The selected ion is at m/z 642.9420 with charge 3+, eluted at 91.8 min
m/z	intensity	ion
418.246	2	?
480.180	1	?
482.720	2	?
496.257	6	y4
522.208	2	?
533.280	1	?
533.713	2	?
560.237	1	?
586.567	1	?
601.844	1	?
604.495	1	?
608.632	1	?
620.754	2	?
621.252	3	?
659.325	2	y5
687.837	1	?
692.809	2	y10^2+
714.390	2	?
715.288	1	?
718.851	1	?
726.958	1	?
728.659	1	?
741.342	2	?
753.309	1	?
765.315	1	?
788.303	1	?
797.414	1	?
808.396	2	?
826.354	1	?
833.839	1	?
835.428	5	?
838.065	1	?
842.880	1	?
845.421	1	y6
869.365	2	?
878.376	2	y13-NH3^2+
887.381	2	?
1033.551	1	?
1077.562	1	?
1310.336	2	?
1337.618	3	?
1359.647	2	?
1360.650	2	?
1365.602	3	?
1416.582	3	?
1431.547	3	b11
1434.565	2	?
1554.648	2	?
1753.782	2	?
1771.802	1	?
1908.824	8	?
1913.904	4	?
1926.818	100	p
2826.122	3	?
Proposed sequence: GPSWDPFRDWYPHSR + an aluminium ion in place of three protons (+23.958 Da) (site open) - low, 40%
Observed mass: 1925.804 Da

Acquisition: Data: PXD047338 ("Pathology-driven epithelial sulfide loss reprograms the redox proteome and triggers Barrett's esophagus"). In terms of species, the sample is from Homo sapiens. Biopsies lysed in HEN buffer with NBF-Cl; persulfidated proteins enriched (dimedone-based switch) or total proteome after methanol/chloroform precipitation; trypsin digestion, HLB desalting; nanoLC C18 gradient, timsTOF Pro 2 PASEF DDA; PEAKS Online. Digested with trypsin. Measured on timsTOF Pro 2.